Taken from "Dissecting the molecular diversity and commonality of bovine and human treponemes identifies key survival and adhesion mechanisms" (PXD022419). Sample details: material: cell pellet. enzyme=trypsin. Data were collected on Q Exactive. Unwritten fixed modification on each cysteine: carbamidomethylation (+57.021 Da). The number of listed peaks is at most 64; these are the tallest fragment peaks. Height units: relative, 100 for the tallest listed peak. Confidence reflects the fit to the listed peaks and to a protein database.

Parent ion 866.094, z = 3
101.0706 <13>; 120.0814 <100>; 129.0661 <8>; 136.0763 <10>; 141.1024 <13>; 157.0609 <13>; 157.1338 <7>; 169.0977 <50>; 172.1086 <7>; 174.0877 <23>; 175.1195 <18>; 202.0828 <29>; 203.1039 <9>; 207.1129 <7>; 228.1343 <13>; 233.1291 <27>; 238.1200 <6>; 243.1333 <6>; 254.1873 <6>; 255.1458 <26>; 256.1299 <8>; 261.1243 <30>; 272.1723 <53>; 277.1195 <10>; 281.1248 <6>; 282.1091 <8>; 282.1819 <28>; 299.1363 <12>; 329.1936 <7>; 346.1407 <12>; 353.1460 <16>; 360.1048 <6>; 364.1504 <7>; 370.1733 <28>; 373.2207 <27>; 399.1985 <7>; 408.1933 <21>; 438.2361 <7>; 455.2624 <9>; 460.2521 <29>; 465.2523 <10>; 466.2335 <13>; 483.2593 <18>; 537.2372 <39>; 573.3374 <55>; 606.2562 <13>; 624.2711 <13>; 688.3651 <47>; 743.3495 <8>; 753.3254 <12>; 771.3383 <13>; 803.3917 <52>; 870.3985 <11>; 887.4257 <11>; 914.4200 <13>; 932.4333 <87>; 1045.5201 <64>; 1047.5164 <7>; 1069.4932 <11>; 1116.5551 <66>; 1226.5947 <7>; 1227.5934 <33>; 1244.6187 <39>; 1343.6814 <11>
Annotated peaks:
175.1195: y1
272.1723: y2
373.2207: y3
460.2521: y4
573.3374: y5
688.3651: y6
803.3917: y7
932.4333: y8
1045.5201: y9
1116.5551: y10
1244.6187: y11
1343.6814: y12
202.0828: b2
299.1363: b3
370.1733: b4
483.2593: b5
255.1458: y2-NH3
914.4200: y8-H2O
1226.5947: y11-H2O
1227.5934: y11-NH3
281.1248: b3-H2O
282.1091: b3-NH3
353.1460: b4-NH3
465.2523: b5-H2O
466.2335: b5-NH3
174.0877: a2
455.2624: a5
141.1024: int(PA-CO)
169.0977: int(PA)
228.1343: int(VQ)
233.1291: int(PY-CO)
238.1200: int(SPA-H2O)
243.1333: int(LE)
256.1299: int(SPA)
261.1243: int(PY)
277.1195: int(FE)
282.1819: int(PAL)
346.1407: int(FES-H2O)
360.1048: int(EDD)
364.1504: int(FES)
408.1933: int(PYF)
537.2372: int(PYFE)
624.2711: int(PYFES)
771.3383: int(PYFESF)
101.0706: imm. Q
120.0814: imm. F
136.0763: imm. Y
Possible peptides:
1. NSPALPYFESFVQALEDDLSTPR [almost certain]
Modifications: none
Monoisotopic mass: 2595.2493 Da
Explained intensity: 89%
Backbone bonds with an ion: 16 of 22
Neutral mass: 2595.260 Da
Residues the ladder does not order: N1-S2, P6-F11